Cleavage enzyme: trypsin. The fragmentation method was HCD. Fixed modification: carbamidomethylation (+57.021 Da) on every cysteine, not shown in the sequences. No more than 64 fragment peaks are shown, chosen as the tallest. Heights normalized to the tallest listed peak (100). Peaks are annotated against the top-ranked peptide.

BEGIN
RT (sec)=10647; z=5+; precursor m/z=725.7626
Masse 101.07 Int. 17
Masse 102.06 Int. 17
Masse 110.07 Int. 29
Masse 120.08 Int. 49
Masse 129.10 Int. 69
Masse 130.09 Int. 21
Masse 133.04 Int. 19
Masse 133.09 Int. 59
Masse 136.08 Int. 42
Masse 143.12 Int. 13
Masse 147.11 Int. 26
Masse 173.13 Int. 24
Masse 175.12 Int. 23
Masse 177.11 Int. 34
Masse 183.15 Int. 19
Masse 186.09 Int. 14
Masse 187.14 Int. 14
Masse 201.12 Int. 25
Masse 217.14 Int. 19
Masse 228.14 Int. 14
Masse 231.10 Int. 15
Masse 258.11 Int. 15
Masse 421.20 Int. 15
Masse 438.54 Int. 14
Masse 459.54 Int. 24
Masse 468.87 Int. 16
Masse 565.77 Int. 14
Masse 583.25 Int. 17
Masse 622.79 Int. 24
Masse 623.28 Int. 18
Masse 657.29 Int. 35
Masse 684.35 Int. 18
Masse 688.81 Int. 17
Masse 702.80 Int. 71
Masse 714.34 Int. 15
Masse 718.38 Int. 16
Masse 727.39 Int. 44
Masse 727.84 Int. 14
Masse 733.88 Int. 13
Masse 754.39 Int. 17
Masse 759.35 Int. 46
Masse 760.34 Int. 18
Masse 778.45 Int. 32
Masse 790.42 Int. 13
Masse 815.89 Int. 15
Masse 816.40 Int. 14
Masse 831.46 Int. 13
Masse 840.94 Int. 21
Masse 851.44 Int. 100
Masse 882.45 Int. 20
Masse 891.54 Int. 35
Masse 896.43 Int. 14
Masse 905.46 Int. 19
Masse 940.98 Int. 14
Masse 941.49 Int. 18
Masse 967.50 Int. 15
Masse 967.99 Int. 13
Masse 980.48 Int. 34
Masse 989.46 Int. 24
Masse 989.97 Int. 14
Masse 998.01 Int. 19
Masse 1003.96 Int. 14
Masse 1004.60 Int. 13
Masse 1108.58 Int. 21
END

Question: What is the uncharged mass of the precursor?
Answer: It comes to 3623.777 Da, via (m/z − 1.00728) × 5.

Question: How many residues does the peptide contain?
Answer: Its length is 31 residues.

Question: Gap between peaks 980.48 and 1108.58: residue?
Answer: A residue mass of 128.09, that of lysine (K), matches the observed gap of 128.10.

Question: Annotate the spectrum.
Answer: 175.12 is y1 +R, 754.39 is y6, 851.44 is y7 +P, 980.48 is y8 +E, 1108.58 is y9 +K, 684.35 is y11^2 +CV, 733.88 is y12^2 +V, 790.42 is y13^2 +L, 840.94 is y14^2 +T, 905.46 is y15^2 +E, 940.98 is y16^2 +A, 998.01 is y17^2 +N, 583.25 is b5, 565.77 is b10^2, 622.79 is b11^2 +N, 702.80 is b12^2 +C, 468.87 is b12^3, 759.35 is b13^2 +I, 815.89 is b14^2 +L, 882.45 is b23^3, 186.09 is internal NA, 228.14 is internal LN, 231.10 is internal ET, 102.06 is Imm-E, 110.07 is Imm-H, 120.08 is Imm-F, 133.04 is Imm-C(cam), 136.08 is Imm-Y, 941.49 is y16^2 13C

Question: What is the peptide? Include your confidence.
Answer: KDDSHPVHVDNCILNAETLVCVKEPPAYTFR (0.99)

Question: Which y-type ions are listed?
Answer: y1, y6, y7, y8, y9, y11, y12, y13, y14, y15, y16 and y17.

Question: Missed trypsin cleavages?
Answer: missed=2; after K1 and K23.

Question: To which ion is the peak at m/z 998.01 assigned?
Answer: m/z: 998.01 | Ion: y17^2 | Description: the last 17 residues (NAETLVCVKEPPAYTFR), charge 2+